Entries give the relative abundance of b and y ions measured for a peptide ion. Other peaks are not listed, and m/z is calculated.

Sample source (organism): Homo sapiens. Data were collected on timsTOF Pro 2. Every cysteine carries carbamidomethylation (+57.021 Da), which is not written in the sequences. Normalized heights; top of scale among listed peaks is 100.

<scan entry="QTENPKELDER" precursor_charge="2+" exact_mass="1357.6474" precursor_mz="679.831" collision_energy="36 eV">
<MZ>304.162 661.315 789.410 886.463 1000.506 1129.548</MZ>
<I>52 100 43 78 34 46</I>
<label>"y2" "y5" "y6" "y7" "y8" "y9"</label>
</scan>

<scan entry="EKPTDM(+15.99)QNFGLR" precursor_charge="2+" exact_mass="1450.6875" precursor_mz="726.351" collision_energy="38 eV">
<MZ>355.198 492.293 734.394 881.430 996.457 1097.504 1107.478 1194.557</MZ>
<I>77 69 88 100 46 84 67 42</I>
<label>"b3" "y4" "y6" "y7" "y8" "y9" "b9" "y10"</label>
</scan>

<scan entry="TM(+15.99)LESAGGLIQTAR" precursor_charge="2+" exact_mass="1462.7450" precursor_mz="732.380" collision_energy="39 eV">
<MZ>249.090 347.204 362.174 475.262 491.217 578.249 588.346 649.286 701.430 706.308 758.452 763.329 815.473 886.510 973.543 1102.585 1117.556 1215.669</MZ>
<I>70 77 65 75 45 34 46 27 50 40 59 48 100 62 47 50 98 29</I>
<label>"b2" "y3" "b3" "y4" "b4" "b5" "y5" "b6" "y6" "b7" "y7" "b8" "y8" "y9" "y10" "y11" "b11" "y12"</label>
</scan>

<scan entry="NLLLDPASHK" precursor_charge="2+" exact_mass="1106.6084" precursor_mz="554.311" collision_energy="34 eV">
<MZ>228.134 284.172 341.218 371.204 442.241 454.302 539.294 654.321 767.405 880.489 993.573</MZ>
<I>25 36 21 17 32 33 100 34 35 50 36</I>
<label>"b2" "y2" "b3" "y3" "y4" "b4" "y5" "y6" "y7" "y8" "y9"</label>
</scan>

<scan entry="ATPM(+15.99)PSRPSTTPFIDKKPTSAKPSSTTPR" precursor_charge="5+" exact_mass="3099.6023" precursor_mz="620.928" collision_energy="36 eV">
<MZ>474.267 561.299 615.328 620.803 648.331 743.423 745.384 800.936 873.479 931.013 1031.548 1132.596 1229.648</MZ>
<I>59 90 98 80 100 24 80 80 65 72 22 37 92</I>
<label>"y4" "y5" "y12 2+" "b12 2+" "y6" "y14 2+" "y7" "y15 2+" "y8" "y17 2+" "y10" "y11" "y12"</label>
</scan>

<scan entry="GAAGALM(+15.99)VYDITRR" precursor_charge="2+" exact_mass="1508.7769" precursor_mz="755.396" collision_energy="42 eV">
<MZ>257.124 328.162 331.220 441.246 545.352 588.281 660.379 687.349 823.442 965.440 1069.546</MZ>
<I>64 73 21 46 100 8 50 62 41 34 24</I>
<label>"b4" "b5" "y2" "b6" "y4" "b7" "y5" "b8" "y6" "b10" "y8"</label>
</scan>